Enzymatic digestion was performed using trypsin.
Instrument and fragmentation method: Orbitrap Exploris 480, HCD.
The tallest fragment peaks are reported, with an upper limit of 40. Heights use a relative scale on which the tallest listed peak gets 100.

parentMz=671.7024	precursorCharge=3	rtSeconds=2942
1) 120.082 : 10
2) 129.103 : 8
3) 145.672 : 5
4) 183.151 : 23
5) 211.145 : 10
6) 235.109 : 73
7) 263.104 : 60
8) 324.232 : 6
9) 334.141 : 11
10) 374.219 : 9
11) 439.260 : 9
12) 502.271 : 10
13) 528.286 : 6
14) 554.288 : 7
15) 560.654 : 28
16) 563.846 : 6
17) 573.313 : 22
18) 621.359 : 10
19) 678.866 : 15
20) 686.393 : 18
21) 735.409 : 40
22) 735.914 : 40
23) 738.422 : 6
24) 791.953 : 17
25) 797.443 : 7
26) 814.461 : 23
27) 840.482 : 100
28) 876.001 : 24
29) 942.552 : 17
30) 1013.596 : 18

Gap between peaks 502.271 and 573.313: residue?
The step is 71.042; alanine (A) has residue mass 71.037 and matches it.

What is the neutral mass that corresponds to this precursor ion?
The calculation (m/z − 1.00728) × 3 returns 2012.085 Da.

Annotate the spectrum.
* 374.219 = y3+ +AQR
* 502.271 = y4+ +Q
* 573.313 = y5+ +A
* 686.393 = y6+ +L
* 814.461 = y7+ +Q
* 942.552 = y8+ +K
* 1013.596 = y9+ +A
* 563.846 = y10++ +L
* 621.359 = y11++ +D
* 678.866 = y12++ +D
* 735.409 = y13++ +L
* 791.953 = y14++ +I
* 840.482 = y15++ +P
* 560.654 = y15+++
* 876.001 = y16++ +A
* 263.104 = b2+ +DF
* 334.141 = b3+ +A
* 797.443 = y7-NH3+
* 235.109 = a2+
* 183.151 = internal PI-CO
* 211.145 = internal PI
* 324.232 = internal PIL
* 439.260 = internal PILD
* 554.288 = internal PILDD
* 120.082 = immonium F
* 735.914 = y13++ 13C

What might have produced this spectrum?
DFAPILDDLAKQLAQAQR 99%